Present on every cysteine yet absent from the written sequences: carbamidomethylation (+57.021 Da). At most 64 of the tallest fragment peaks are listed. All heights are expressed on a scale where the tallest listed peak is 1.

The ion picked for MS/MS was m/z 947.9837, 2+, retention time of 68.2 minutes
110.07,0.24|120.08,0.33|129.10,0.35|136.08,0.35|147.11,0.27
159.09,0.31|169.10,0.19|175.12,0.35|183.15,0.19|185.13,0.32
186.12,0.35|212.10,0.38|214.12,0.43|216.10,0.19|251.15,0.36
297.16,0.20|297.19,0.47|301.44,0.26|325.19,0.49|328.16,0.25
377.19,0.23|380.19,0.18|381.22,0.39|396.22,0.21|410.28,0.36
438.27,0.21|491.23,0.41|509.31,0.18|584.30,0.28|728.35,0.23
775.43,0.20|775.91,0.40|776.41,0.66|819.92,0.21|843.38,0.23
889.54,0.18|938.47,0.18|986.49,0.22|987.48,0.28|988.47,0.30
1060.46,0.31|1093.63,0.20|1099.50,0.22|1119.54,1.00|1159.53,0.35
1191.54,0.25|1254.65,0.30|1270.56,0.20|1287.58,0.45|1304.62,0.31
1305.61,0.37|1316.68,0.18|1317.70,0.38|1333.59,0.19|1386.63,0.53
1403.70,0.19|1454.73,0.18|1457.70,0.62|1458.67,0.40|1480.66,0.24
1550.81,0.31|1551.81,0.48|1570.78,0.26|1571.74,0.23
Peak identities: y1-H2O = 129.10, Y immonium = 136.08, y1 = 147.11, b3 = 212.10, a4 = 297.19, b4 = 325.19, a5 = 410.28, b5 = 438.27, b6 = 509.31, y9 = 1060.46, y10 = 1159.53, y11-NH3 = 1270.56, y11 = 1287.58, y13 = 1457.70, y14 = 1570.78
Ranking:
1. GGPIIAVQVENEYGSYAK - 90%
Modified residues: none | Bond coverage: 8 of 17 | Order not shown by the fragments: G1-P3, E10-A17

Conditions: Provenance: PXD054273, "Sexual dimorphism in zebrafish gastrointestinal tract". The sample under study is from Danio rerio. Experimental condition: material: gastrointestinal tract. Enzymatic digestion was performed using trypsin. Instrument: Q Exactive HF, HCD.